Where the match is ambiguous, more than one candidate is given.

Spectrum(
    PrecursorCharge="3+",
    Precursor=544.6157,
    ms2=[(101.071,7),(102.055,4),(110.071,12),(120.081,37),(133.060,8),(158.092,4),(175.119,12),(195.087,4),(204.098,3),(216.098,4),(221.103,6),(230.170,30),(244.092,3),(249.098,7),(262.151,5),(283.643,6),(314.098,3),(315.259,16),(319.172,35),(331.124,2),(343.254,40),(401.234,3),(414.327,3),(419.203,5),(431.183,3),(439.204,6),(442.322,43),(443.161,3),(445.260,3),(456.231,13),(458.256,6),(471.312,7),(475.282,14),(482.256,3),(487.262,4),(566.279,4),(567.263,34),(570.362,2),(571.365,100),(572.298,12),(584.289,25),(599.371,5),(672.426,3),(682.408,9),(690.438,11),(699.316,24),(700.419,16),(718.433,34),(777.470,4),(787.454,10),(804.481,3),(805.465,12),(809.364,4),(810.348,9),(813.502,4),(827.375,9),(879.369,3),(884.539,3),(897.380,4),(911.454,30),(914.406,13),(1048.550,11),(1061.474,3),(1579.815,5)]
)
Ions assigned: 175.119 -> y1+ +R, 262.151 -> y2+ +S, 319.172 -> y3+ +G, 456.231 -> y4+ +H, 584.289 -> y5+ +Q, 699.316 -> y6+ +D, 827.375 -> y7+ +Q, 914.406 -> y8+ +S, 1061.474 -> y9+ +F, 343.254 -> b1+ +[TMT6plex]-I, 442.322 -> b2+ +V, 571.365 -> b3+ +E, 718.433 -> b4+ +F, 805.465 -> b5+ +S, 1048.550 -> b7+ +QD, 158.092 -> y1-NH3+, 439.204 -> y4-NH3+, 566.279 -> y5-H2O+, 567.263 -> y5-NH3+, 283.643 -> y5-H2O++, 809.364 -> y7-H2O+, 810.348 -> y7-NH3+, 897.380 -> y8-NH3+, 700.419 -> b4-H2O+, 787.454 -> b5-H2O+, 315.259 -> a1+, 414.327 -> a2+, 690.438 -> a4+, 777.470 -> a5+, 195.087 -> int HG, 216.098 -> int SQ, 244.092 -> int QD, 331.124 -> int SQD, 101.071 -> Q immonium, 102.055 -> E immonium, 110.071 -> H immonium, 120.081 -> F immonium, 230.170 -> whole tag
Interpretation: [TMT6plex]-IVEFSQDQHGSR
Certainty: firm
Modifications: a TMT 6/10/11-plex tag on the N-terminus; Matched intensity: 80%; Backbone bonds with an ion: 11 of 11; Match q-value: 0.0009; Neutral mass: 1630.825 Da; Peptide ends: one end was not made by the enzyme

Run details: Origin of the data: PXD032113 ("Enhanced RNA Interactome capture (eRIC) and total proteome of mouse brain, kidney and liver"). Origin (species): Mus musculus. Recorded for this sample: strain: C57BL/6J; genotype: wild type. The proteins had been digested by trypsin. Run on Orbitrap Fusion Lumos.